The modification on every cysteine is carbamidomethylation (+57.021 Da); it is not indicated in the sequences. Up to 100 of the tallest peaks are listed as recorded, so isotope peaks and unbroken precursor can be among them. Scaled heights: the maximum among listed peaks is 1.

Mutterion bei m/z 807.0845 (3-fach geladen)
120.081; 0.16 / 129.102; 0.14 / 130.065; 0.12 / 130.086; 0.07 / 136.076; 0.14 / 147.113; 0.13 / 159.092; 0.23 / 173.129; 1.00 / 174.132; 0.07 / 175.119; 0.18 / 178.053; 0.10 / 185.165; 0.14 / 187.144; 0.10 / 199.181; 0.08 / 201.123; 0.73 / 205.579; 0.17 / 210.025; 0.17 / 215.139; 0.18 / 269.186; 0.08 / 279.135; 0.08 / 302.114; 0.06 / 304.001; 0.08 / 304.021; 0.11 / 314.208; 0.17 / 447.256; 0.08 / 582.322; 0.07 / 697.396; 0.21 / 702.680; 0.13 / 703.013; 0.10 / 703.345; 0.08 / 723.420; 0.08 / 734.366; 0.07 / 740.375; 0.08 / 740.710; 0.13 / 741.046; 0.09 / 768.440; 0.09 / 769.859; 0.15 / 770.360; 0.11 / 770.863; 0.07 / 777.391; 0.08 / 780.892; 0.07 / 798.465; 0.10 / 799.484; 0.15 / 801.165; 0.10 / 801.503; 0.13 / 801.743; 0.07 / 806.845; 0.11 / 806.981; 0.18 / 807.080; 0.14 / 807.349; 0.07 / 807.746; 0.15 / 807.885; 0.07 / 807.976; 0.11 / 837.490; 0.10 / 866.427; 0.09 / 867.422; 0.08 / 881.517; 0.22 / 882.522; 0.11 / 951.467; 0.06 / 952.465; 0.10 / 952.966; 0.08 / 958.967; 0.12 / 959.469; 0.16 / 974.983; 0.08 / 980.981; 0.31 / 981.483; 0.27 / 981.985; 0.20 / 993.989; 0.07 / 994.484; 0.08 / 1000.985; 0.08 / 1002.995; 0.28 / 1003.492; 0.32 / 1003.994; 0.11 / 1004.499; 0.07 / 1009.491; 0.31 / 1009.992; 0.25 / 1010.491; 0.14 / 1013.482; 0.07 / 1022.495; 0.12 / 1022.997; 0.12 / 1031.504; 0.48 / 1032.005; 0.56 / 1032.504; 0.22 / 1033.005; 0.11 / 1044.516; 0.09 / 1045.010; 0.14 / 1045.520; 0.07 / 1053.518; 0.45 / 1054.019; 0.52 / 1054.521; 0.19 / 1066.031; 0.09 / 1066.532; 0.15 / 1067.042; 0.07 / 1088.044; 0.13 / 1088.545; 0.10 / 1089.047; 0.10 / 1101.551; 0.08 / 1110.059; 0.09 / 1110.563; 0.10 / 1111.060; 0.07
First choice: SLITGGASQAVTLWDLAPTPQVR, carrying a calcium ion in place of two protons (+37.947 Da) at an undetermined site
P(correct): 40%
Also possible: something unlisted (60%)
Fragment matches:
| m/z | ion |
|---|---|
| 173.129 | a2+ |
| 201.123 | b2+ |
| 1054.019 | y20++ isotope |
| 1053.518 | y20++ |
| 1003.492 | y19++ isotope |
| 1002.995 | y19++ |
| 159.092 | W immonium |
| 881.517 | y8+ |
| 697.396 | y6+ |
| 1054.521 | y20++ 2nd isotope |
| 175.119 | y1+ |
| 314.208 | b3+ |
| 1045.010 | y20-NH3++ |
| 807.080 | p+++ |
| 740.710 | y21+++ isotope |
| 702.680 | y20+++ |
| 1003.994 | y19++ 2nd isotope |
| 882.522 | y8+ isotope |
| 1110.563 | y21++ isotope |
| 703.013 | y20+++ isotope |
| 1110.059 | y21++ |
| 768.440 | y7+ |
| 1044.516 | y20-H2O++ |
| 741.046 | y21+++ 2nd isotope |
| 1101.551 | y21-NH3++ |
| 740.375 | y21+++ |
| 703.345 | y20+++ 2nd isotope |
| 994.484 | y19-H2O++ isotope |
| 582.322 | b7-H2O+ |
| 1111.060 | y21++ 2nd isotope |
| 1004.499 | y19++ 3rd isotope |
| 174.132 | a2+ isotope |
| 1045.520 | y20-NH3++ isotope |
| 993.989 | y19-H2O++ |

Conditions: This sample is of Homo sapiens origin. Recorded for this sample: material: oocyte (single cell); time: metaphase II; treatment: in vivo maturation. Enzyme used for proteolysis: trypsin. Fragment spectra were generated by HCD and measured on Q Exactive HF.